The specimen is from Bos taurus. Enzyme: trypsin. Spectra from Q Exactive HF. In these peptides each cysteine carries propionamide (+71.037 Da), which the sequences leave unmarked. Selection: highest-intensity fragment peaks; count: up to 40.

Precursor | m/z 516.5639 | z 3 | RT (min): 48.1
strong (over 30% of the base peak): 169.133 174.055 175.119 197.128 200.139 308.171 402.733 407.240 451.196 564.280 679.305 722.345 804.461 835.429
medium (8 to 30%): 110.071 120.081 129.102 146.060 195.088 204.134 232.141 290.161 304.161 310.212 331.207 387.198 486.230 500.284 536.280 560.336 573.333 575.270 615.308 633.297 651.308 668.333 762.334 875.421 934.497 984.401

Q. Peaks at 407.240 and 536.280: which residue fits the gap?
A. A difference of 129.040 is observed; it matches glutamate (E), residue mass 129.043.

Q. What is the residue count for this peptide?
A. It has 12 residues.

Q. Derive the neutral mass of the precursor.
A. 1546.670 Da; that is (m/z − 1.00728) times 3.

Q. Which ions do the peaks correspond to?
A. 175.12: y_1+ +R; 304.16: y_2+ +E; 451.20: y_3+ +M[+15.9949]; 564.28: y_4+ +L; 679.31: y_5+ +D; 195.09: b_2+ +HG; 308.17: b_3+ +I; 407.24: b_4+ +V; 536.28: b_5+ +E; 651.31: b_6+ +D; 984.40: b_8+ +W[+31.9898]D; 387.20: y_3-CH4SO+; 500.28: y_4-CH4SO+; 615.31: y_5-CH4SO+; 290.16: b_3-H2O+; 633.30: b_6-H2O+; 110.07: H immonium

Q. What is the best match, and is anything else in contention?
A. HGIVEDW[+31.9898]DLM[+15.9949]ER
Conf.: high

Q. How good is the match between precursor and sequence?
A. Error in ppm: -1.5 (calculated m/z 516.5647).

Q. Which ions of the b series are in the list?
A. b2, b3, b4, b5, b6 and b8.

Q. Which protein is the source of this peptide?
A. Actin-related protein 3 (ACTR3, P61157), residues 80 to 91.

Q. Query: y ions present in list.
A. y1, y2, y3, y4 and y5.